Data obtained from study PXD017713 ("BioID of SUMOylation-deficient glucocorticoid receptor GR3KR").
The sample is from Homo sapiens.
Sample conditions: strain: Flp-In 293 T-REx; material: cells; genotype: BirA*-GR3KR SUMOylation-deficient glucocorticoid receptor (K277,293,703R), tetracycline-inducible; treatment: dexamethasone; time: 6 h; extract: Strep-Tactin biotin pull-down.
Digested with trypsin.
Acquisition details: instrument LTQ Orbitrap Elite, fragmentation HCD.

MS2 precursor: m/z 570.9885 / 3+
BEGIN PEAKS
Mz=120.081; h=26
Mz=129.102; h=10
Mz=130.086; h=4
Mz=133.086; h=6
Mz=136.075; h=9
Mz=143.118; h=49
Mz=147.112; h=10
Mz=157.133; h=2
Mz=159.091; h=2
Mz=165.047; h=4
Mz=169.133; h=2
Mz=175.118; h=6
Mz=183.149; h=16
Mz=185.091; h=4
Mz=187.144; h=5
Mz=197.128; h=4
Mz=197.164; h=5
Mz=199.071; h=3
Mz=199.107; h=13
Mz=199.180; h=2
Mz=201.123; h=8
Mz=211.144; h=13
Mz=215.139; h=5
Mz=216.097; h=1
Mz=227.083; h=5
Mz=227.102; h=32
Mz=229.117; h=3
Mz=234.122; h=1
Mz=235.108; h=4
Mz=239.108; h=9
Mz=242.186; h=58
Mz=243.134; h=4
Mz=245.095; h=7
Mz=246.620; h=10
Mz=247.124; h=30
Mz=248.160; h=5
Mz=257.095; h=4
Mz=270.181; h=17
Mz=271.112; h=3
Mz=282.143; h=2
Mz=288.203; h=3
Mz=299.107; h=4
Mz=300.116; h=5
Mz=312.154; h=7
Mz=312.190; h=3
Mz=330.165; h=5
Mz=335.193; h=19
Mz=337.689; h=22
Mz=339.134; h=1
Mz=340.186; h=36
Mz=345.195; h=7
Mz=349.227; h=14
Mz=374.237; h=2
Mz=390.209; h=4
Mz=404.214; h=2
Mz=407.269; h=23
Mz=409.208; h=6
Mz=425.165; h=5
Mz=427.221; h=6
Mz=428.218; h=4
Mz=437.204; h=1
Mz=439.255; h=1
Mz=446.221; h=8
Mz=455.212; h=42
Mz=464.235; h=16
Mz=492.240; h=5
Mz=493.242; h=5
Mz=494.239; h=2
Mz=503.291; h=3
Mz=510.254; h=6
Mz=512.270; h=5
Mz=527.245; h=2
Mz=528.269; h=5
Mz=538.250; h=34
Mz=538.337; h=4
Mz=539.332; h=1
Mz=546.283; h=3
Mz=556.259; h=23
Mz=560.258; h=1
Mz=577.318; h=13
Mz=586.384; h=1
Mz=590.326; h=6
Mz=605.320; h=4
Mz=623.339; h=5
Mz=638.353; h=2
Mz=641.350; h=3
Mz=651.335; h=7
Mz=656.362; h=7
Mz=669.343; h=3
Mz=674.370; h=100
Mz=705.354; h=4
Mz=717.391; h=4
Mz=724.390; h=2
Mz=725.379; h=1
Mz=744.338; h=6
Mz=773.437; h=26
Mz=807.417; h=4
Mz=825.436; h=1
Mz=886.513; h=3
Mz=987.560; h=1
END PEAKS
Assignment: (+57.02)-LVPELDTIVPLESTK 0.70 / something unlisted 0.30
Observed mass: 1709.944 Da
Peak identities:
* 129.10 = y1-H2O
* 130.09 = y1-NH3
* 143.12 = a1
* 147.11 = y1
* 242.19 = a2
* 248.16 = y2
* 270.18 = b2
* 312.15 = LDT-H2O internal
* 330.17 = LDT internal
* 335.19 = y3
* 337.69 = y6(2+)
* 340.19 = PEL internal
* 349.23 = b3-H2O
* 439.26 = VPEL internal
* 446.22 = y4-H2O
* 455.21 = PELD internal
* 464.24 = y4
* 528.27 = PLEST internal
* 556.26 = PELDT internal
* 577.32 = y5
* 656.36 = y6-H2O
* 669.34 = PELDTI internal
* 674.37 = y6
* 724.39 = b6
* 773.44 = y7
* 807.42 = b7-H2O
* 825.44 = b7
* 886.51 = y8
* 987.56 = y9